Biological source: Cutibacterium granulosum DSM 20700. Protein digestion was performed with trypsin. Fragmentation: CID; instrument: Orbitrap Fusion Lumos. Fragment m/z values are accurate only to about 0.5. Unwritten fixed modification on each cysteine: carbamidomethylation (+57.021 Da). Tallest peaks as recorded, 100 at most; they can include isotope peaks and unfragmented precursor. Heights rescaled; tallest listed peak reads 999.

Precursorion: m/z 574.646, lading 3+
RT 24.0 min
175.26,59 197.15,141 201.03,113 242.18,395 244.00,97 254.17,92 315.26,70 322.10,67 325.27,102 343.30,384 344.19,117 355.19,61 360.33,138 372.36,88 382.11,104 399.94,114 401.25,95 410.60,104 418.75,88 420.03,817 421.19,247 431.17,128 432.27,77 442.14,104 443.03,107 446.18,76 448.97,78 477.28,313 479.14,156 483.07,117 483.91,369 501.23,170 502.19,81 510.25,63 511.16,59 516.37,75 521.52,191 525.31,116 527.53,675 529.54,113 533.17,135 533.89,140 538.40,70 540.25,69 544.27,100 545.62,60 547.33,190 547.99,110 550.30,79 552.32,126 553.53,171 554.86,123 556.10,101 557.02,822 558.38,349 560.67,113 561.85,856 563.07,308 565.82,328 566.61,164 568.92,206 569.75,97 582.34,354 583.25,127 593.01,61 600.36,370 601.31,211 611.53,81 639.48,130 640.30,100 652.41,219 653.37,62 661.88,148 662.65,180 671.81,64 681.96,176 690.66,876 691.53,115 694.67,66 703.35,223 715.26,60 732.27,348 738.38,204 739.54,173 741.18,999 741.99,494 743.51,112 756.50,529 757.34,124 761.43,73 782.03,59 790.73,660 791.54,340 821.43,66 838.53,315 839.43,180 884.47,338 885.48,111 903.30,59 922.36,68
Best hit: AAVTGTVGVKPTYGGTSR - secure
Modifications: none
Bond coverage: 10 of 17
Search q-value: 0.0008
Measured neutral mass: 1720.916 Da
Order not shown by the fragments: G8-V9, P11-Y13, G14-S17
Assigned peaks: 175.26 (y1); 242.18 (b3); 315.26 (a4); 325.27 (b4-H2O); 343.30 (b4); 420.03 (y4 or y8++); 443.03 (b10++); 477.28 (y5); 483.91 (y9++); 501.23 (b6); 527.53 (y16+++); 561.85 (y11++); 568.92 (precursor-H2O+++); 582.34 (b7-H2O); 583.25 (b7-H2O M+1); 600.36 (b7); 611.53 (y12++); 661.88 (y13++); 690.66 (y14++); 741.18 (y15++ or y7); 756.50 (b9); 757.34 (b9 M+1); 790.73 (y16++); 821.43 (y8-NH3); 838.53 (y8); 839.43 (y8 M+1); 884.47 (b10); 885.48 (b10 M+1)